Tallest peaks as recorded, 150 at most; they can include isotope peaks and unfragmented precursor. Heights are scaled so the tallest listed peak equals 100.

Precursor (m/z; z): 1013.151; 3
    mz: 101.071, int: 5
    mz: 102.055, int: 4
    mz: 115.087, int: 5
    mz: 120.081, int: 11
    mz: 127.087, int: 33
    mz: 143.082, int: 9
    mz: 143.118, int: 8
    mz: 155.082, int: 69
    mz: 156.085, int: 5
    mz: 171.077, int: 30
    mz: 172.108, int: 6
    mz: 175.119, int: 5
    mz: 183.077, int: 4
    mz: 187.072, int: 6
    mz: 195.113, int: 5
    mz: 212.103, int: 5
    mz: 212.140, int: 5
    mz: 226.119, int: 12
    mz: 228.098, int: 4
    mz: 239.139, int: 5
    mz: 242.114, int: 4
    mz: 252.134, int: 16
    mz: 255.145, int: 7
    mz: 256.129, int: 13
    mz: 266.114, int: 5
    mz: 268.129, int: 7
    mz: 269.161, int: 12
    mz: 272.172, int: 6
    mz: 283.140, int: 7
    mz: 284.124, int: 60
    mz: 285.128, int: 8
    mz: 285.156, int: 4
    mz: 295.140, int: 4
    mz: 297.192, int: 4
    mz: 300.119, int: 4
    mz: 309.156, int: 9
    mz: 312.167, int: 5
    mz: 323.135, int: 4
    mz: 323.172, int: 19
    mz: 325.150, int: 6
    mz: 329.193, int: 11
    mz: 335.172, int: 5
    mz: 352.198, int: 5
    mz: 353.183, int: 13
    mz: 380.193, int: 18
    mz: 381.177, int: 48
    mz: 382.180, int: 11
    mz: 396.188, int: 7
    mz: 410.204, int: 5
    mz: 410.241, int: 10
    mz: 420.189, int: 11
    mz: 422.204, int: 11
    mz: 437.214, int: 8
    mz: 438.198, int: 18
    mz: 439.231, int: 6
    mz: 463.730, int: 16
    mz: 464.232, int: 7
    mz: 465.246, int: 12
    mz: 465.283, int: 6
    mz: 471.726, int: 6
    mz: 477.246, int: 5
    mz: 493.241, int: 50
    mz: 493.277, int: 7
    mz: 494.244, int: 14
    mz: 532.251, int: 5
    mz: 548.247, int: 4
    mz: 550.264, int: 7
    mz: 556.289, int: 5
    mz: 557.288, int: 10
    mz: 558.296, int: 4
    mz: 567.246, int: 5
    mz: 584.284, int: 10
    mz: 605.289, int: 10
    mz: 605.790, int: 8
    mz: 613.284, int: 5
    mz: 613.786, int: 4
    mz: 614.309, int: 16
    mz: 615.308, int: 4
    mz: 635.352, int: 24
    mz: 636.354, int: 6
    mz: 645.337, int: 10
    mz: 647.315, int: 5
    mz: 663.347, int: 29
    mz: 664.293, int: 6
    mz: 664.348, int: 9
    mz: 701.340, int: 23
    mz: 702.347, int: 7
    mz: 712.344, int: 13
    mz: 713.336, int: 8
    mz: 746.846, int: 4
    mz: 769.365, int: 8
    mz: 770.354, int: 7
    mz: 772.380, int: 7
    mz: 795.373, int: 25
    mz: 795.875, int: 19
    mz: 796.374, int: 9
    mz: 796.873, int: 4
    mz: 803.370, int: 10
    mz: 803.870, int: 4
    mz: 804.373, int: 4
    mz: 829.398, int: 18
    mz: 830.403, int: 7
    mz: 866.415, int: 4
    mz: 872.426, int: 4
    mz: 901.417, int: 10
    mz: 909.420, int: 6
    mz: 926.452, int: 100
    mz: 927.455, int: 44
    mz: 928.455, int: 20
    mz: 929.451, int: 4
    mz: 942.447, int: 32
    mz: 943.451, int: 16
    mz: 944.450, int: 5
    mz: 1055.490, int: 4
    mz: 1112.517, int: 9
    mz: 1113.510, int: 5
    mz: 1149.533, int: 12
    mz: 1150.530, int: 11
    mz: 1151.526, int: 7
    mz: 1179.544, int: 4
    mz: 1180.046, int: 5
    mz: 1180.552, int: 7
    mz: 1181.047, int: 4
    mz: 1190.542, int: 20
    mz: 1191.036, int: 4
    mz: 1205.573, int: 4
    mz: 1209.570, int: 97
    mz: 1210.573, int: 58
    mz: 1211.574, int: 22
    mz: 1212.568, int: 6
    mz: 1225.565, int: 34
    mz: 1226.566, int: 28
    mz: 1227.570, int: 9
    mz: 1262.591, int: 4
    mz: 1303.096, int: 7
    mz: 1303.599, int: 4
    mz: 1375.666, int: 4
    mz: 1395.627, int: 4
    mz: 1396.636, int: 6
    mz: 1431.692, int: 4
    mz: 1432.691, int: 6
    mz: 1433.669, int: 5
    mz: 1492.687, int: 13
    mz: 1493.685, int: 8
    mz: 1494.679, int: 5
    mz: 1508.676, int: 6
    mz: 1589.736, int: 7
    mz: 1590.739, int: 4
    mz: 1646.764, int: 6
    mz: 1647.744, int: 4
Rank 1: GIPGPPGSPGPQGFQGPPGEPGEPGSSGPMGPR at M+1 [90%]
Calculated monoisotopic mass: 3035.4196 Da | Bond coverage: 12 of 32 | Precursor neutral mass: 3036.431 Da (M+1 peak) | Order not fixed by the main ion series: G1-I2, P3-S8, P9-G16, P18-E20, P21-E23, P24-S26, P29-M30
Annotation:
101.071 imm(Q)
102.055 imm(E)
120.081 imm(F)
143.118 a2
175.119 y1
255.145 y2-NH3
272.172 y2
312.167 y3-NH3
329.193 y3
471.726 y10 2+
557.288 y5
558.296 y5 iso1
613.284 y13 2+
613.786 y13 2+ iso1
614.309 y6
615.308 y6 iso1
635.352 a8
636.354 a8 iso1
645.337 b8-H2O
663.347 b8
664.348 b8 iso1
701.340 y7
702.347 y7 iso1
770.354 y8-H2O
803.370 y17 2+
803.870 y17 2+ iso1
804.373 y17 2+ iso2
942.447 y10
943.451 y10 iso1
944.450 y10 iso2
1225.565 y13
1226.566 y13 iso1
1227.570 y13 iso2
1431.692 b16
1432.691 b16 iso1
1433.669 y31 2+
1508.676 y16

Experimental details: Protease used: trypsin. These spectra were measured on Q Exactive.